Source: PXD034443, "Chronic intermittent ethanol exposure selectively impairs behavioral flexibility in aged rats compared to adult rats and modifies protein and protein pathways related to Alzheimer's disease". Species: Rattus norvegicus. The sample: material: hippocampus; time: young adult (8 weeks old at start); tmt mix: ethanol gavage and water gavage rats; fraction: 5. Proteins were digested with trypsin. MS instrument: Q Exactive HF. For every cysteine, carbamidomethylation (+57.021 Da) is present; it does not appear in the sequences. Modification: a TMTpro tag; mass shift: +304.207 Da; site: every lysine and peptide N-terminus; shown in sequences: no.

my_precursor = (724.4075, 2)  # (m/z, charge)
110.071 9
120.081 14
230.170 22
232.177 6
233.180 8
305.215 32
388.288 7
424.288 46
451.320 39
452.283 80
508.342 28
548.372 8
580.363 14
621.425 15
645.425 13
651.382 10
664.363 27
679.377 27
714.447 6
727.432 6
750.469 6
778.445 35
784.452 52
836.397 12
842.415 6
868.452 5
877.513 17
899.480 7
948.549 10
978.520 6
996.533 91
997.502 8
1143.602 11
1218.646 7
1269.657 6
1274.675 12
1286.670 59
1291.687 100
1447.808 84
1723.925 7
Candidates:
1. FPDGFEK - 99%
Modified residues: only the fixed ones
Precursor mass error: +0.0 ppm
Intensity explained: 53%
Source protein: ATP-binding cassette sub-family F member 3 (Abcf3, Q66H39)
Residues: 480-486
Organism: Rattus norvegicus
Observed mass: 1446.800 Da
Order not shown by the fragments: none
Annotated peaks:
  120.08 Imm-F
  305.22 cleaved tag
  424.29 a1
  451.32 y1
  452.28 b1
  580.36 y2
  664.36 b3
  727.43 y3
  784.45 y4
  868.45 b5
  899.48 y5
  978.52 y6-H2O
  996.53 y6
  997.50 b6
  1447.81 prec
Probable co-eluting peptide: AM[+15.9949]GVVVATGVNTEIGK [z=3] - y2 508.34, y3 621.43, b4 679.38, y4 750.47, b5 778.45, b6 877.51, b7 948.55